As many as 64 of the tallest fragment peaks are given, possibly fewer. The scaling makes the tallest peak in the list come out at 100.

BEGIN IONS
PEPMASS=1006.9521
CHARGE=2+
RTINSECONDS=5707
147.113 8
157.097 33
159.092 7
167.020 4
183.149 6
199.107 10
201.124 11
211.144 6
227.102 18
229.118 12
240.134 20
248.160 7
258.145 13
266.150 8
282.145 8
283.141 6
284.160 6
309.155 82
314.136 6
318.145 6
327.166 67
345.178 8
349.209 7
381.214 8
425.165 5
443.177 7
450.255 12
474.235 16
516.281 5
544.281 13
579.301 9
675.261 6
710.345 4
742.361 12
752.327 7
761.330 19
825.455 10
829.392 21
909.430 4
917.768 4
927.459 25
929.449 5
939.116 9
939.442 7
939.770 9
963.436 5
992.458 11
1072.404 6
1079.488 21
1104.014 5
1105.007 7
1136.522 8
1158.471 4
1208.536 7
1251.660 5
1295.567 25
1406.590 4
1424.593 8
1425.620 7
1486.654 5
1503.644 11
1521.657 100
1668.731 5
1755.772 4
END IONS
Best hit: (carb)-ITSFPESESYSYETTTK (highly likely)
Modifications: carbamylation on the N-terminus
Molecular formula: C88H129N19O35
Theoretical neutral mass: 2011.8898 Da
Explained intensity: 60%
Source protein: Microtubule-associated protein 1B (Map1b, P15205)
Taxon: Rattus norvegicus
Precursor neutral mass: 2011.890 Da
Order not shown by the fragments: none
Annotated peaks: y1 = 147.113, b1 = 157.097, internal PE-CO = 199.107, internal PE = 227.102, b2-H2O = 240.134, y2 = 248.160, b2 = 258.145, internal PES = 314.136, b3-H2O = 327.166, b3 = 345.178, y3 = 349.209, internal PESE = 443.177, y4 = 450.255, b4-H2O = 474.235, y5 = 579.301, y6 = 742.361, y13-H2O++ = 752.327, y13++ = 761.330, y7 = 829.392, y8 = 992.458, y9 = 1079.488, y10 = 1208.536, y11 = 1295.567, y12-H2O = 1406.590, y12 = 1424.593, y13-H2O = 1503.644, y13 = 1521.657, y14 = 1668.731, y15 = 1755.772

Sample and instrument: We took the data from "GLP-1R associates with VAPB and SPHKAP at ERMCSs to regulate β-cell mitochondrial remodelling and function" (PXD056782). The sample was obtained from Rattus norvegicus. The study asks how the activated GLP-1 receptor in pancreatic beta cells links to mitochondrial remodelling. Anti-FLAG co-immunoprecipitates from rat INS-1 832/3 cells stably expressing SNAP/FLAG-tagged human GLP-1R were analysed by label-free LC-MS/MS to define receptor interactors under vehicle versus brief agonist stimulation. Recorded for this sample: material: beta cell line (insulinoma cells); extract: anti-FLAG co-immunoprecipitate, on-bead tryptic digest. Digestion: trypsin. MS2 spectra: HCD, acquired on Q Exactive.